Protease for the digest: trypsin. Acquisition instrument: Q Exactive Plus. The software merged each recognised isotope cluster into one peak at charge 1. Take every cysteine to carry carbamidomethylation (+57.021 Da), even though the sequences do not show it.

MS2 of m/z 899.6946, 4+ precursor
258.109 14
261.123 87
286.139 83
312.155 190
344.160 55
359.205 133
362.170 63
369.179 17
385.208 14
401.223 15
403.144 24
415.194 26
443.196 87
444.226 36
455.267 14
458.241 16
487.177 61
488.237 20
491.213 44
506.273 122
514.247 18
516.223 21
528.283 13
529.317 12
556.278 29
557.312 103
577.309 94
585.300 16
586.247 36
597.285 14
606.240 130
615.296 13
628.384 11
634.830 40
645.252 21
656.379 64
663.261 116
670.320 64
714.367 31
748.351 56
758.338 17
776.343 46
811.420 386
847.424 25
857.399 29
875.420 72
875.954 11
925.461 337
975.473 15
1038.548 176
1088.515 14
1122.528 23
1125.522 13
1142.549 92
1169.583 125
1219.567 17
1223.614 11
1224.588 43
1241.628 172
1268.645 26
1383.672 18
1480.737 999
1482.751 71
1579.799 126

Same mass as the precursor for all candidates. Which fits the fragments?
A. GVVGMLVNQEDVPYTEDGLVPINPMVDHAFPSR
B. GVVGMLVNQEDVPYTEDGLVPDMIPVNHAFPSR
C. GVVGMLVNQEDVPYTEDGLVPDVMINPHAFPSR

Pick C, GVVGMLVNQEDVPYTEDGLVPDVMINPHAFPSR. Compare the matched b and y ions: 13 for A, 14 for B and 19 for C.

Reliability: 99%
Interpreted peaks: 1480.737 (y13), 811.420 (y7), 925.461 (y8), 312.155 (DVP internal), 1038.548 (y9), 1241.628 (b12), 359.205 (y3), 606.240 (PYTED internal), 1579.799 (y14), 1169.583 (y10), 506.273 (y4), 663.261 (PYTEDG internal), 557.312 (b6), 577.309 (y5), 1142.549 (b11), 261.123 (PY internal), 443.196 (PDVM internal), 286.139 (DGL internal), 670.320 (PDVMIN internal), 656.379 (b7), 362.170 (PYT internal), 487.177 (NQED internal), 344.160 (PYT-18 internal), 491.213 (PYTE internal), 1224.588 (b12-17), 634.830 (y11^2), 444.226 (b5), 714.367 (y6), 556.278 (PDVMI internal), 1268.645 (y11), 403.144 (TEDG internal), 1383.672 (y12), 585.300 (y10^2), 458.241 (MLVN internal), 401.223 (VGML internal), 385.208 (DGLV internal), 258.109 (QE internal), 1125.522 (b11-17), 529.317 (a6), 1223.614 (b12-18), 628.384 (a7)